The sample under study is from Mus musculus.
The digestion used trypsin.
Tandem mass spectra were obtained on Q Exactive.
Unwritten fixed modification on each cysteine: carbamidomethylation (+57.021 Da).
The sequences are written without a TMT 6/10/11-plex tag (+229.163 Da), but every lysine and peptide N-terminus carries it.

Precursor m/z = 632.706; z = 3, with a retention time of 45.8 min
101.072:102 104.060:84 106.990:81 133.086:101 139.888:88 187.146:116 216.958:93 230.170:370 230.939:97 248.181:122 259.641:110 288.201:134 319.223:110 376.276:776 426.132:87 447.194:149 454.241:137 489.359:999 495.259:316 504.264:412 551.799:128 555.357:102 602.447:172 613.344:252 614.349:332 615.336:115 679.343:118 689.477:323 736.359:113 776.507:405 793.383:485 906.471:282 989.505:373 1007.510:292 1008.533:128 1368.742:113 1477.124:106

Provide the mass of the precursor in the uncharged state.
1895.096 Da, calculated as (m/z − 1.00728) × 3.

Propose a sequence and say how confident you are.
TSSSSGGLTISSLLK
ID confidence: very high
Alternative assignments: -

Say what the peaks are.
230.17 = cleaved tag | 376.28 = y1+ | 489.36 = y2+ | 602.45 = y3+ | 679.34 = b5+ | 689.48 = y4+ | 736.36 = b6+ | 776.51 = y5+ | 793.38 = b7+ | 906.47 = b8+ | 989.51 = b9-H2O+ | 1007.51 = b9+

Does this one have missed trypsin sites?
No missed cleavages.

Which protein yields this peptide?
Vacuolar protein sorting-associated protein 53 homolog (Vps53, Q8CCB4), residues 520 to 534.